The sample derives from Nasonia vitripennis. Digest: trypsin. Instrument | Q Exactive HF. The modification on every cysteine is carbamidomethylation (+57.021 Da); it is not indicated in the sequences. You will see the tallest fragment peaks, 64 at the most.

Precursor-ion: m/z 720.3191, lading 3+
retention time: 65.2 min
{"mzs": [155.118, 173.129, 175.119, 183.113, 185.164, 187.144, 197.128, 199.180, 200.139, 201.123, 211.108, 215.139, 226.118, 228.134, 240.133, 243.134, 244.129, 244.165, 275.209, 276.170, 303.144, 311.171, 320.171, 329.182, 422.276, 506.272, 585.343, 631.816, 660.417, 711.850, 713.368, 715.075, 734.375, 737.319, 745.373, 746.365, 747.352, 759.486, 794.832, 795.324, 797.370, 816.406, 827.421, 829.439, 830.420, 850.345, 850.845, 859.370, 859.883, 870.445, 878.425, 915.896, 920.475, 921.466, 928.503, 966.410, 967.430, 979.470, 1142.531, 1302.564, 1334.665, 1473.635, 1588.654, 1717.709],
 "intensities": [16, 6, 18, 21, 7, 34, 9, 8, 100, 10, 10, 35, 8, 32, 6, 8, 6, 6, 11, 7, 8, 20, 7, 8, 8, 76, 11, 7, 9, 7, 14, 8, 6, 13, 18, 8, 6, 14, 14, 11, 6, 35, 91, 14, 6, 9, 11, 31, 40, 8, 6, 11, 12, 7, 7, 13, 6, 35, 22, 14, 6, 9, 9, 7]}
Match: NLTLEDGNCYYACYFKK
ID confidence: 0.90
Molecular formula: C96H139N23O30S2 | Monoisotopic mass: 2157.9500 Da | Matched intensity: 49% | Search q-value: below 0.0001 | Order not shown by the fragments: N1-L2, G7-N8
Fragment matches:
y2: 275.209
y3: 422.276
y4: 585.343
y5: 745.373
y6: 816.406
y7: 979.470
y8: 1142.531
y9: 1302.564
y11: 1473.635
y11²⁺: 737.319
y12: 1588.654
y12²⁺: 794.832
y13: 1717.709
y14²⁺: 915.896
y15²⁺: 966.410
b2: 228.134
b3: 329.182
y13-H2O²⁺: 850.345
y13-NH3²⁺: 850.845
b2-NH3: 211.108
b3-H2O: 311.171
a2: 200.139
int(LT-CO): 187.144
int(LT-H2O): 197.128
int(LT): 215.139
int(LE): 243.134
int(FK): 276.170